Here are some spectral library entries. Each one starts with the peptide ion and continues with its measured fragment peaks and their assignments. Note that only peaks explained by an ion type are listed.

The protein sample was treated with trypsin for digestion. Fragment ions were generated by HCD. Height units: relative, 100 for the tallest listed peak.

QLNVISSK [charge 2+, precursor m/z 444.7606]
129.1029	100	y1-18
130.0870	38	y1-17
147.1135	79	y1
214.1558	33	a2
216.1344	13	y2-18
224.1398	17	b2-18
225.1233	23	b2-17
234.1462	49	y2
242.1514	11	b2
321.1788	70	y3
338.1845	14	b3-18
339.1666	43	b3-17
356.1957	14	b3
434.2633	38	y4
435.7590	23	precursor-18(2+)
437.2517	19	b4-18
647.3710	24	y6
Confidence: 99%

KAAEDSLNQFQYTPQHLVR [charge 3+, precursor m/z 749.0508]
110.0718	63	imm. H
120.0813	100	imm. F
136.0763	88	imm. Y
175.1198	68	y1
375.2294	12	y6(2+)
439.1978	12	internal FQY
602.2768	13	b6
715.3650	20	b7
829.4025	17	b8
850.5015	24	y7
957.4705	26	b9
1013.5603	38	y8
1141.6180	25	y9
Confidence: 99%

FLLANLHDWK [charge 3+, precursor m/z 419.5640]
110.0718	8	imm. H
120.0813	100	imm. F
129.1029	4	y1-18
130.0867	3	y1-17
147.1135	5	y1
157.1342	36	internal LA-28
158.0932	2	internal AN-28
159.0930	2	imm. W
185.1292	11	internal LA
186.0901	3	internal AN
199.1814	6	internal LL-28
227.1770	2	internal LL
233.1659	17	a2
251.1518	2	internal LH
253.0946	6	internal HD
261.1596	3	b2
299.1740	3	internal LAN
316.1668	2	y2-17
333.1938	10	y2
366.1797	2	internal LHD
436.2354	2	internal ANLH
442.2247	2	y7(2+)
448.2213	3	y3
480.2220	3	internal NLHD
585.2780	5	y4
698.3632	2	y5
812.4146	5	y6
883.4457	7	y7
Confidence: 99%

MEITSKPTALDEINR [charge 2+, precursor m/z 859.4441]
175.1197	7	y1
187.1454	2	internal IT-28
197.1287	2	internal IT-18
198.1242	3	internal SK-18
215.1399	6	internal IT
216.1351	14	internal SK
233.0964	8	a2
261.0913	37	b2
299.1728	2	internal TSK-18
317.1831	6	internal TSK
326.1748	2	internal EIT-18
344.1824	1	internal EIT
374.1761	10	b3
402.2476	3	y3
457.2126	4	b4-18
475.2221	6	b4
514.7745	3	y9(2+)
531.2905	12	y4
544.2435	3	b5-18
562.2554	2	b5
578.8223	3	y10(2+)
646.3179	4	y5
672.8622	3	y12(2+)
729.4056	4	y13(2+)
759.4047	3	y6
830.4417	4	y7
850.4421	1	precursor-18(2+)
850.9418	2	precursor-18(2+) isotope
931.4877	5	y8
1010.5295	3	y9-18
1011.5228	5	y9-17
1028.5405	100	y9
1156.6367	9	y10
1243.6694	12	y11
1344.7169	10	y12
1457.8110	2	y13
Confidence: 99%

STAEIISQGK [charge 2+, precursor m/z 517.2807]
129.1029	100	y1-18
130.0871	30	y1-17
147.1135	41	y1
161.0929	25	a2
171.0771	28	b2-18
186.1242	8	y2-18
189.0878	19	b2
204.1354	22	y2
242.1152	18	b3-18
258.1457	9	y5-17(2+)
314.1755	9	internal AEI
315.1672	7	y3-17
332.1951	9	y3
389.1676	8	b4
419.2270	32	y4
532.3146	24	y5
645.3965	22	y6
774.4407	13	y7
845.4779	16	y8
Confidence: 99%